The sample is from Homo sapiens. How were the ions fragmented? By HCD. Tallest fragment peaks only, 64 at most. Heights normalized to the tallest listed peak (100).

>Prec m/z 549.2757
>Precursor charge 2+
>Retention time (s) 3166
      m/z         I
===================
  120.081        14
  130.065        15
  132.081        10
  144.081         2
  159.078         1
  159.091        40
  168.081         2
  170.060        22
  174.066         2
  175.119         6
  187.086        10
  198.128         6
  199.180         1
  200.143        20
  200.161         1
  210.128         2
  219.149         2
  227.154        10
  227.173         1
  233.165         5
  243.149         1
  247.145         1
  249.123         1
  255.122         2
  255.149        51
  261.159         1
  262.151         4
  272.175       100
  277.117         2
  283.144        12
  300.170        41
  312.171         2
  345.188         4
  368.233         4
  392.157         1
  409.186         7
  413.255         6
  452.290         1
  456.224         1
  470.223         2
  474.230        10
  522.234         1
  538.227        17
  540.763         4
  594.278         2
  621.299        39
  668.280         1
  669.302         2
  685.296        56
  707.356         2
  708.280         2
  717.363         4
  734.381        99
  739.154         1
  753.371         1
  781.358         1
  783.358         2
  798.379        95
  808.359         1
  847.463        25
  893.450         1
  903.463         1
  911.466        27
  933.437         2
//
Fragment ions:
- 175.119: y1+
- 262.151: y2+
- 409.186: y3+
- 538.227: y4+
- 685.296: y5+
- 798.379: y6+
- 911.466: y7+
- 300.170: b2+
- 413.255: b3+
- 345.188: y3-CH4SO+
- 392.157: y3-NH3+
- 474.230: y4-CH4SO+
- 621.299: y5-CH4SO+
- 734.381: y6-CH4SO+
- 781.358: y6-NH3+
- 847.463: y7-CH4SO+
- 893.450: y7-H2O+
- 272.175: a2+
- 540.763: p-NH3++
- 199.180: int(LL-CO)
- 227.173: int(LL)
- 233.165: int(LF-CO)
- 249.123: int(FE-CO)
- 261.159: int(LF)
- 277.117: int(FE)
- 120.081: immonium F
- 159.091: immonium W
Putative peptide: WLLFEM[Oxidation]SR (99%)
Modified residues: oxidation on M6 | Molecular formula: C51H76N12O13S | Theoretical neutral mass: 1096.5376 Da | Cleavages seen: 7 of 7 | Taxon: Homo sapiens